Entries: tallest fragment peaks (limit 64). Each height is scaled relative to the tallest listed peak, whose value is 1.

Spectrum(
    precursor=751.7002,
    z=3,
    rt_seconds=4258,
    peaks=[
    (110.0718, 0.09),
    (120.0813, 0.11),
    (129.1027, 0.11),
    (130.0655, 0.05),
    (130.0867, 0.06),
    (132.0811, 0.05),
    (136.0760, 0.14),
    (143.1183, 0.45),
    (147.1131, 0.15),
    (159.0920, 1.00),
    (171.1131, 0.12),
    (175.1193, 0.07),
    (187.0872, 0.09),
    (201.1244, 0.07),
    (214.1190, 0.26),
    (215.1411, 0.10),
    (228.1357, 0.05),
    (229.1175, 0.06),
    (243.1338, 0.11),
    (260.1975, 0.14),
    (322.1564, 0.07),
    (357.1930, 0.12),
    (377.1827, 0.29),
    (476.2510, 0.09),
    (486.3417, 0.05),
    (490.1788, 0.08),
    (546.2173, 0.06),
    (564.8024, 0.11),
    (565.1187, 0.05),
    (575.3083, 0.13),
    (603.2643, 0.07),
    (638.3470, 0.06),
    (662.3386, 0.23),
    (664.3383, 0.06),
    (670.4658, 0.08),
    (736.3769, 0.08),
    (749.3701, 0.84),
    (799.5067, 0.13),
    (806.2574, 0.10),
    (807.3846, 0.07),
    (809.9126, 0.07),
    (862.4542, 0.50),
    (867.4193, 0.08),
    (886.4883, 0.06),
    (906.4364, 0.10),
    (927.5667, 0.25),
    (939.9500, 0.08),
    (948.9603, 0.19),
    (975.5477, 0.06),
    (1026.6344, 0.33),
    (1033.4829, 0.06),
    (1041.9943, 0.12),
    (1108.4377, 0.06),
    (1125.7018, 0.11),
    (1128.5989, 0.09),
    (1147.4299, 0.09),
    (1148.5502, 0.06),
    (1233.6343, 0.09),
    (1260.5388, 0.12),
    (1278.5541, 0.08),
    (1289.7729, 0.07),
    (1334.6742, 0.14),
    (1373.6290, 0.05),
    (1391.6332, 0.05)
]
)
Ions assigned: 147.1131 = y1, 260.1975 = y2, 575.3083 = y5, 662.3386 = y6, 749.3701 = y7, 862.4542 = y8, 975.5477 = y9, 1233.6343 = y12, 1334.6742 = y13, 736.3769 = y14^2, 809.9126 = y15^2, 867.4193 = y16^2, 948.9603 = y17^2, 1041.9943 = y18^2, 171.1131 = b2, 357.1930 = b3, 1278.5541 = b11, 1391.6332 = b12, 129.1027 = y1-H2O, 130.0867 = y1-NH3, 939.9500 = y17-H2O^2, 1033.4829 = y18-NH3^2, 1260.5388 = b11-H2O, 1373.6290 = b12-H2O, 143.1183 = a2, 201.1244 = int. SL, 215.1411 = int. EI-CO, 243.1338 = int. EI, 110.0718 = immonium H, 120.0813 = immonium F, 136.0760 = immonium Y, 159.0920 = immonium W
ID: GLWYDFHTGNSLISSGEEIK
Probability correct: 0.99
PTMs: none
Precursor error: +1.7 ppm
Matched intensity: 64%
Bonds covered: 14 of 19
Organism: Danio rerio
Observed mass: 2252.079 Da
Residues whose order the peaks leave open: G1-L2, G9-S11, G16-E18

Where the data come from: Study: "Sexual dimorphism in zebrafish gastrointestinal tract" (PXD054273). The specimen is from Danio rerio. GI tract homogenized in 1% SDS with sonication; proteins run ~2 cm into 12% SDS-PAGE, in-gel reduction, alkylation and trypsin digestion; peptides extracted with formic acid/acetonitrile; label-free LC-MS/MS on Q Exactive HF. Sample details: material: gastrointestinal tract. The proteins were cleaved with trypsin. Acquisition: HCD on Q Exactive HF.